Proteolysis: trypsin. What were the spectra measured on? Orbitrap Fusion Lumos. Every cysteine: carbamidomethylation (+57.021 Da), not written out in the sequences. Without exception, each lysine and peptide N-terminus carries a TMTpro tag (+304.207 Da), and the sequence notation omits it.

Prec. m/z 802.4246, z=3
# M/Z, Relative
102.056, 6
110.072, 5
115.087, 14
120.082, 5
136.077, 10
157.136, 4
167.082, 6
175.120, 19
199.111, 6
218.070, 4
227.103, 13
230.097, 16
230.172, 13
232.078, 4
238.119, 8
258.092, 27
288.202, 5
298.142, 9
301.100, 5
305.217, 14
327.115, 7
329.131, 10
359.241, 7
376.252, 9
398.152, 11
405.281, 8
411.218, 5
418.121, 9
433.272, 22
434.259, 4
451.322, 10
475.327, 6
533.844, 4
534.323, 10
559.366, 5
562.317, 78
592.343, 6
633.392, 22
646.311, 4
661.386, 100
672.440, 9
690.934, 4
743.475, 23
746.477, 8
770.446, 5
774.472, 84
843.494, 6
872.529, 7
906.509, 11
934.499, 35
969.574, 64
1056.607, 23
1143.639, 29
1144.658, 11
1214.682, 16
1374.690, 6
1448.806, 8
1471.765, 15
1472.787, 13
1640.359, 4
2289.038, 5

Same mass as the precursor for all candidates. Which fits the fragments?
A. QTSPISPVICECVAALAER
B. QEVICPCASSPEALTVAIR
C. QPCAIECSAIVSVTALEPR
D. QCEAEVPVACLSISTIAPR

Answer: B
Matched b and y ions per candidate: 4 for A, 18 for B, 2 for C and 2 for D.

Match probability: 99%
Marked peaks: {"E immonium": 102.056, "y1": 175.120, "int. PE": 227.103, "int. CP-CO": 230.097, "int. CA": 232.078, "int. CP": 258.092, "y2": 288.202, "int. PEA": 298.142, "intact tag": 305.217, "int. PCA": 329.131, "y3": 359.241, "a1": 405.281, "int. CPC": 418.121, "b1": 433.272, "a2": 534.323, "y5": 559.366, "b2": 562.317, "a3": 633.392, "b3": 661.386, "y6": 672.440, "y7": 743.475, "a4": 746.477, "b4": 774.472, "y8": 872.529, "a5": 906.509, "b5": 934.499, "y9": 969.574, "y10": 1056.607, "y11": 1143.639, "y12": 1214.682, "y13": 1374.690, "y14": 1471.765}